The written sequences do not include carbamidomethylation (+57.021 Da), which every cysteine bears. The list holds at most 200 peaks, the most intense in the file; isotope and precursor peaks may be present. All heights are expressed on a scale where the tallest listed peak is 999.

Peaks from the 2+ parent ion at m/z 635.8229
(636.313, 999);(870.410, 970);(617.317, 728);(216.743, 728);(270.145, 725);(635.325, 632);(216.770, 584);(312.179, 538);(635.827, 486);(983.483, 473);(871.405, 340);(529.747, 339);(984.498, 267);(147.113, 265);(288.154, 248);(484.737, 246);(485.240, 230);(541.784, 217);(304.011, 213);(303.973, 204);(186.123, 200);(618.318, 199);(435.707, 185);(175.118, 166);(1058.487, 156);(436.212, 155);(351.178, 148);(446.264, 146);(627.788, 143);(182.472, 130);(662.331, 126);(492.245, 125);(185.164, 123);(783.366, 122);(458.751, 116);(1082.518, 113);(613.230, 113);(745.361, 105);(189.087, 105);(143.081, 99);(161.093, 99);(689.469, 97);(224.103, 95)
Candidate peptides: {"STVISQEVDHR": 0.99}
Mods: none
Formula: C52H87N17O20
Error: -0.1 ppm
Intensity explained: 34%
Bonds covered: 7 of 10
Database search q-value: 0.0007
Protein: Microtubule-associated protein (map4l, A0A8M2BJ02)
Taxon: Danio rerio
Residues whose order the peaks leave open: S1-T2, Q6-E7, V8-D9
Peaks accounted for: 175.118 y1, 312.179 y2, 783.366 y6, 870.410 y7, 435.707 y7(2+), 983.483 y8, 492.245 y8(2+), 541.784 y9(2+), 189.087 b2, 288.154 b3, 745.361 b7, 270.145 b3-H2O, 161.093 a2, 436.212 y7(2+) 13C

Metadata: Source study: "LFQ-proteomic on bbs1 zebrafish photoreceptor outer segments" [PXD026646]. The sample analysed here came from Danio rerio. Conditions of this sample: material: photoreceptor outer segments (retina); genotype: wild type sibling; time: adult, 5 months; extract: sucrose gradient enriched outer segments. The digesting enzyme was trypsin. The peptide ions were fragmented by HCD; the mass spectrometer was Q Exactive HF.